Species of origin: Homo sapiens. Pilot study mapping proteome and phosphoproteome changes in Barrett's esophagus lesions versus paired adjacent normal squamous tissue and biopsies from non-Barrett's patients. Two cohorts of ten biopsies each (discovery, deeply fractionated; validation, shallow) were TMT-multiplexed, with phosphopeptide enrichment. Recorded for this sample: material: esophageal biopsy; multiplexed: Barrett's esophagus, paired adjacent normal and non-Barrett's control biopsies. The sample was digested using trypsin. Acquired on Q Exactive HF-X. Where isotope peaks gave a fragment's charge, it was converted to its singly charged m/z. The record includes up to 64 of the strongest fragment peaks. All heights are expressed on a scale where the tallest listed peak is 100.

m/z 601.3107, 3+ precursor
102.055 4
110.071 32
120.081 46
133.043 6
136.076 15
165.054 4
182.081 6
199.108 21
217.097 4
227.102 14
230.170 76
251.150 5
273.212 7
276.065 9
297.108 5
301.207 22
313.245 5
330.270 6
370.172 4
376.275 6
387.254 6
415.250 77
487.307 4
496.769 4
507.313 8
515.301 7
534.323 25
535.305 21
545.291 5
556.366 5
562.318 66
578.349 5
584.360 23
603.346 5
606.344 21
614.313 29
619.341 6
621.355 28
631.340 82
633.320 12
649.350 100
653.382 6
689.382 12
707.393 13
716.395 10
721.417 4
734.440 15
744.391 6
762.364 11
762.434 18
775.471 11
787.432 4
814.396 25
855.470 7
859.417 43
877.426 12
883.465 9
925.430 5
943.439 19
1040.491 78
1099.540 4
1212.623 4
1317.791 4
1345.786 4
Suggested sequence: [TMT6plex]-ANFSLPEK[TMT6plex]C[Carbamidomethyl]DY
Assignment confidence: 99%
Could also be: -
Modified residues: a TMT 6/10/11-plex tag on the N-terminus, a TMT 6/10/11-plex tag on K8 and carbamidomethylation on C9 | Elemental formula: C75[13C]8H126N16[15N]2O24S | Calculated monoisotopic mass: 1800.9122 Da | Precursor mass error: -1.1 ppm | Share of listed intensity explained: 76% | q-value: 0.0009 | Source protein: Heterogeneous nuclear ribonucleoprotein U-like protein 2 (HNRNPUL2, Q1KMD3) | Location: 594-604 | Specificity: one end was not made by the enzyme | Order not fixed by the main ion series: none
Fragment assignments:
102.055 4 Imm-E
110.071 32 none
120.081 46 Imm-F
133.043 6 Imm-C(cam)
136.076 15 Imm-Y
165.054 4 none
182.081 6 y1+
199.108 21 int PE-CO
217.097 4 none
227.102 14 int PE
230.170 76 whole tag
251.150 5 none
273.212 7 a1+
276.065 9 int C[Carbamidomethyl]D
297.108 5 y2+
301.207 22 b1+
313.245 5 none
330.270 6 none
370.172 4 none
376.275 6 none
387.254 6 a2+
415.250 77 b2+
487.307 4 int EK[TMT6plex]
496.769 4 none
507.313 8 none
515.301 7 none
534.323 25 a3+
535.305 21 none
545.291 5 b3-NH3+
556.366 5 none
562.318 66 b3+
578.349 5 none
584.360 23 int PEK[TMT6plex]
603.346 5 none
606.344 21 none
614.313 29 none
619.341 6 none
621.355 28 a4+
631.340 82 b4-H2O+
633.320 12 int K[TMT6plex]C[Carbamidomethyl]D
649.350 100 b4+
653.382 6 none
689.382 12 none
707.393 13 none
716.395 10 none
721.417 4 none
734.440 15 a5+
744.391 6 int PEK[TMT6plex]C[Carbamidomethyl]
762.364 11 int EK[TMT6plex]C[Carbamidomethyl]D
762.434 18 b5+
775.471 11 none
787.432 4 none
814.396 25 y4+
855.470 7 none
859.417 43 int PEK[TMT6plex]C[Carbamidomethyl]D
877.426 12 none
883.465 9 none
925.430 5 y5-H2O+
943.439 19 y5+
1040.491 78 y6+
1099.540 4 none
1212.623 4 none
1317.791 4 a8+
1345.786 4 b8+